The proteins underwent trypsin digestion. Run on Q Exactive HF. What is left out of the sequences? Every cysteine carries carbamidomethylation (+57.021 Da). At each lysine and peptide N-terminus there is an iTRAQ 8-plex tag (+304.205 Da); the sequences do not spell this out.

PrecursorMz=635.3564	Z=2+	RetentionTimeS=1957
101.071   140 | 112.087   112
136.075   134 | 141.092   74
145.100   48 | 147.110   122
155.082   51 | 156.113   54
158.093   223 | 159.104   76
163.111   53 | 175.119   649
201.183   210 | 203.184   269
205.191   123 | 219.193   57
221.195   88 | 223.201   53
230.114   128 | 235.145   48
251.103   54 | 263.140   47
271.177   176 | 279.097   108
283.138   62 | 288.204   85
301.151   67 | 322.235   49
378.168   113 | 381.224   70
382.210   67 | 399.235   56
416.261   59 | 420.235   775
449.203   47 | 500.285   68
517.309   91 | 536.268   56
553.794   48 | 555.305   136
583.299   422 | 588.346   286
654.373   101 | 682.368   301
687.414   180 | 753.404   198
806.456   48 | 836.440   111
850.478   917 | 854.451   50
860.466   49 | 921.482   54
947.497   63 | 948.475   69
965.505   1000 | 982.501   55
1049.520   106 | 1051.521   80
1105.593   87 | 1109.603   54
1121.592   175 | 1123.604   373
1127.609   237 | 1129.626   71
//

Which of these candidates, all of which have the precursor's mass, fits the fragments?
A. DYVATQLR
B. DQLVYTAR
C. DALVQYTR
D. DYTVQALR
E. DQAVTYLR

DYVATQLR, candidate A. Series b and y, matched ions: 13 for A, 3 for B, 3 for C, 7 for D and 5 for E.

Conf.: 0.99
Fragment assignments: 965.505 is b6-NH3+, 850.478 is y7+, 420.235 is b1+, 175.119 is y1+, 583.299 is b2+, 682.368 is b3+, 588.346 is y5+, 158.093 is y1-NH3+, 753.404 is b4+, 687.414 is y6+, 271.177 is y2-NH3+, 101.071 is imm. Q, 555.305 is a2+, 136.075 is imm. Y, 230.114 is int. TQ, 112.087 is imm. R-NH3, 836.440 is b5-H2O+, 654.373 is a3+, 517.309 is y4+, 288.204 is y2+, 500.285 is y4-NH3+, 301.151 is int. ATQ, 283.138 is int. ATQ-H2O, 416.261 is y3+, 399.235 is y3-NH3+, 982.501 is b6+, 854.451 is b5+, 235.145 is int. YV-CO, 263.140 is int. YV